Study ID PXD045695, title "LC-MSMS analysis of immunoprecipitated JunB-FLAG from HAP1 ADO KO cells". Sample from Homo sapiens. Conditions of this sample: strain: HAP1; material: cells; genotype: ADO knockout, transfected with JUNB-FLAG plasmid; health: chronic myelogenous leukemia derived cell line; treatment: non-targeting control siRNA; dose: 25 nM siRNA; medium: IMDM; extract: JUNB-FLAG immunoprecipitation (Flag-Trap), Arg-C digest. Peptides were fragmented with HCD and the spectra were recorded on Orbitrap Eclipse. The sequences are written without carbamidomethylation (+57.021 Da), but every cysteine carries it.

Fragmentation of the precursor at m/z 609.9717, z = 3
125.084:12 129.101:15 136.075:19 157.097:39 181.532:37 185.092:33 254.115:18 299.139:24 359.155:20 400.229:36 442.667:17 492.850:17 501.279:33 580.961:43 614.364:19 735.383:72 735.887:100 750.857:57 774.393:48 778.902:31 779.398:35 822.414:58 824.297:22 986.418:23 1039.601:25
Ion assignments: y3 +PQR at 400.229; y4 +T at 501.279; y5 +L at 614.364; y6 +C at 774.393; y12++ at 735.383; y13++ +S at 778.902; y14++ +S at 822.414; y15+++ +P at 580.961; b2 +SP at 185.092; b4 +SS at 359.155; b3-H2O at 254.115; a2 at 157.097; y12++ isotope at 735.887; y13++ isotope at 779.398
Leading candidate: SPSSPELNNKCLTPQR, 0.90
Chemical formula: C75H126N24O27S
Calculated mass: 1826.8945 Da
Cleavages seen: 8 of 15
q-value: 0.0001
Source protein: Serine/arginine repetitive matrix protein 2 (SRRM2, Q9UQ35)
Protein positions: 1499-1514
Protein's organism: Homo sapiens
Order taken from the database: P5-K10, P14-R16